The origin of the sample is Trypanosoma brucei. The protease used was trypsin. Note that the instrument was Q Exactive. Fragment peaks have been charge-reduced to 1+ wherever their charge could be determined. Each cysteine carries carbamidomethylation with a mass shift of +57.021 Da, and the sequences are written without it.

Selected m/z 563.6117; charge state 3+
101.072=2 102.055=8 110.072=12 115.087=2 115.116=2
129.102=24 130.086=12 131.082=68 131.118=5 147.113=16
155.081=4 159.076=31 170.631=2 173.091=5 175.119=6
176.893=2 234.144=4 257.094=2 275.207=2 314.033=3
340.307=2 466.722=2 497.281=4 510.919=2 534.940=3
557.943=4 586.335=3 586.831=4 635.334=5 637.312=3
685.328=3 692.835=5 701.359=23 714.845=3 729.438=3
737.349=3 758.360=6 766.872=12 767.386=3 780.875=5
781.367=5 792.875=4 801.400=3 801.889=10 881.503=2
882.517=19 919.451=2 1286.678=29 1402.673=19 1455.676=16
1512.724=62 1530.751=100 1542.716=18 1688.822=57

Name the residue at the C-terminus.
Lysine, K.

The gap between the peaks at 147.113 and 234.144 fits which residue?
The observed gap, 87.031, agrees with the residue mass of serine (S), 87.032.

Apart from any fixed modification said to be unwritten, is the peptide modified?
None to report.

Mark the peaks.
m/z 101.072: imm. Q
m/z 102.055: imm. E
m/z 129.102: y1-H2O
m/z 130.086: y1-NH3
m/z 131.082: a2
m/z 147.113: y1
m/z 159.076: b2
m/z 234.144: y2
m/z 510.919: y13³⁺
m/z 586.335: y10²⁺
m/z 635.334: y11-NH3²⁺
m/z 701.359: y12²⁺
m/z 801.400: y14²⁺
m/z 1286.678: y11
m/z 1455.676: b13
m/z 1530.751: y13
m/z 1542.716: b14
m/z 1688.822: precursor

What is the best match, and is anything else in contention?
SAEDDRSAQERPLSK
Match probability: 99%